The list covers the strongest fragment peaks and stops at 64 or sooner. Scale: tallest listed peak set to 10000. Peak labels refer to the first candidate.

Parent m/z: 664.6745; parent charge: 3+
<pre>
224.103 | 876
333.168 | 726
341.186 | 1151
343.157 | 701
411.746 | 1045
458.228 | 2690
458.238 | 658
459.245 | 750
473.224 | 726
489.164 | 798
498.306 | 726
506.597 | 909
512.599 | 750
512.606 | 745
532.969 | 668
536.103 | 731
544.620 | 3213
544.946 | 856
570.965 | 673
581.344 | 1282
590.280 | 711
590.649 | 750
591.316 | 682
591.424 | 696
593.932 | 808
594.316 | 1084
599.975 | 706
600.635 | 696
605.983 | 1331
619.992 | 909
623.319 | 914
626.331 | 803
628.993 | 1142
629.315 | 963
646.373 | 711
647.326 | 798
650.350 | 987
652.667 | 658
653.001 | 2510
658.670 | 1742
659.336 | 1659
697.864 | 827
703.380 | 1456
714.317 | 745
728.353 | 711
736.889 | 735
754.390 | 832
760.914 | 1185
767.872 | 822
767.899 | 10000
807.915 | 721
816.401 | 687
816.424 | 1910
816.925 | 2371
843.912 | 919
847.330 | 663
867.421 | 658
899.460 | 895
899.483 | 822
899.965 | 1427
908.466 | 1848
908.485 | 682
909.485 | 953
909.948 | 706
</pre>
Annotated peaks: y5 458.228 | b5 498.306 | b8++ +PVQ 411.746 | b13++ 703.380 | b14++ +E 767.899 | b15++ +P 816.424 | b17++ +PS 908.466 | y4-H2O 343.157 | y16-NH3++ 867.421 | b15-NH3++ 807.915 | b17-H2O++ 899.460 | b17-NH3++ 899.965 | precursor-H2O+++ 658.670 | b15++ iso1 816.925
Candidate peptides:
#1 AAVQKPVQPKQDDEPPSSA (confidence 90%)
PTMs: none | Calculated monoisotopic mass: 1990.9960 Da | Error: +2.9 ppm | Intensity explained: 38% | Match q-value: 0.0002 | Protein match: Small ribosomal subunit protein uS15m (Mrps15, Q9DC71) | Location: 53-71 | Organism: Mus musculus | Measured neutral mass: 1991.002 Da | Order not fixed by the main ion series: A1-K5, P6-Q8, P9-D13, P16-S17, S18-A19

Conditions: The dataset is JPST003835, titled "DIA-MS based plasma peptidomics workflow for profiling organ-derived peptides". Sample from Mus musculus. Recorded for this sample: material: liver; extract: endogenous peptide extract. Digestion: none; peptides measured without protease treatment. Instrument | timsTOF HT.